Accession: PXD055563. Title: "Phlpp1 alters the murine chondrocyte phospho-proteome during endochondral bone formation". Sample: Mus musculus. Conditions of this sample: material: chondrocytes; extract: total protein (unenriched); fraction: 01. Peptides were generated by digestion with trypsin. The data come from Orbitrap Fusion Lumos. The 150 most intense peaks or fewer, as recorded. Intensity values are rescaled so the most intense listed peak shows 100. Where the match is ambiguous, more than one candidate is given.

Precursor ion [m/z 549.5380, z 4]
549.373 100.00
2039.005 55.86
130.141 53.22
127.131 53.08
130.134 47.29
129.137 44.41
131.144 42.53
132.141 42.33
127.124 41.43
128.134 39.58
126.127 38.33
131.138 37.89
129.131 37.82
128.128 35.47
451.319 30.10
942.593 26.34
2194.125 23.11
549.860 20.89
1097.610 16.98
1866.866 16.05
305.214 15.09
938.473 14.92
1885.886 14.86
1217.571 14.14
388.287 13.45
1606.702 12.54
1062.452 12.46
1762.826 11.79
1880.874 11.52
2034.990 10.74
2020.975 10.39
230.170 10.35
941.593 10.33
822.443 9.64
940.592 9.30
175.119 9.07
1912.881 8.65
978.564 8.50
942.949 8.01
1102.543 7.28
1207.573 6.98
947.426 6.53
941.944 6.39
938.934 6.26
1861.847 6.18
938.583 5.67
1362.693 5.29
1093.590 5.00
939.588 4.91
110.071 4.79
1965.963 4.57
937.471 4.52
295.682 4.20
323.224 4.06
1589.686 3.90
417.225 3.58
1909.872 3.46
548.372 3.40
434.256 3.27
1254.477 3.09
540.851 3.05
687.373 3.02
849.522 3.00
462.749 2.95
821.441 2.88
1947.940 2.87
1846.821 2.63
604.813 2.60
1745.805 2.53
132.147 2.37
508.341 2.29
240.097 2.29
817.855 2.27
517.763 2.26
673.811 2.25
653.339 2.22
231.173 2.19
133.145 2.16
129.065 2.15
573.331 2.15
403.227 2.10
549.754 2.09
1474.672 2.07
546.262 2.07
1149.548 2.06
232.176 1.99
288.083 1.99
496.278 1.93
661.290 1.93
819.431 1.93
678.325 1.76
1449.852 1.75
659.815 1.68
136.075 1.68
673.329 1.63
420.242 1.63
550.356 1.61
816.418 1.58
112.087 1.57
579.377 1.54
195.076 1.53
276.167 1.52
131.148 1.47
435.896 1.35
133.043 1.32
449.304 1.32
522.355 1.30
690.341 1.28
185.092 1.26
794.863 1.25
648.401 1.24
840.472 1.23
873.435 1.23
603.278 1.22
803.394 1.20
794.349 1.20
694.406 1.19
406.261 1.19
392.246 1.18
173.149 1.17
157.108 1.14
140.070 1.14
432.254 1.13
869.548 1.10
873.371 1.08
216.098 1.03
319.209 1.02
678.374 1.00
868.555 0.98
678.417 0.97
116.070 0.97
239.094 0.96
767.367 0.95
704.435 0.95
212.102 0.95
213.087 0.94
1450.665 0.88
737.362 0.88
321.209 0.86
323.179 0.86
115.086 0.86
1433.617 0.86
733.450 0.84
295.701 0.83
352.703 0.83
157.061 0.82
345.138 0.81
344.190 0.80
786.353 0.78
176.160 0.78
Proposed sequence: [TMTpro]-ERNEGPDDEQNRK[TMTpro] (very high)
Molecular formula: C77[13C]14H149N25[15N]4O33 | Calculated mass: 2194.1224 Da | Precursor mass error: +0.2 ppm | Explained intensity: 51% | Neutral mass: 2194.123 Da | Residues whose order the peaks leave open: none
Assigned peaks: 451.319 = y1 | 849.522 = y4 | 978.564 = y5 | 1093.590 = y6 | 604.813 = y7²⁺ | 653.339 = y8²⁺ | 435.896 = y8³⁺ | 1362.693 = y9 | 803.394 = y11²⁺ | 434.256 = b1 | 295.682 = b2²⁺ | 352.703 = b3²⁺ | 417.225 = b4²⁺ | 1102.543 = b7 | 1217.571 = b8 | 673.811 = b9²⁺ | 1474.672 = b10 | 794.863 = b11²⁺ | 295.701 = y2-NH3²⁺ | 704.435 = y3-NH3 | 737.362 = y10-H2O²⁺ | 573.331 = b2-NH3 | 687.373 = b3-NH3 | 344.190 = b3-NH3²⁺ | 816.418 = b4-NH3 | 873.435 = b5-NH3 | 786.353 = b11-NH3²⁺ | 406.261 = a1 | 112.087 = immonium R-NH3 | 305.214 = whole tag | 126.127 = reporter | 127.124 = reporter | 127.131 = reporter | 128.128 = reporter | 128.134 = reporter | 129.131 = reporter | 129.137 = reporter | 130.134 = reporter | 130.141 = reporter | 131.138 = reporter | 131.144 = reporter | 131.148 = reporter | 132.141 = reporter | 132.147 = reporter | 133.145 = reporter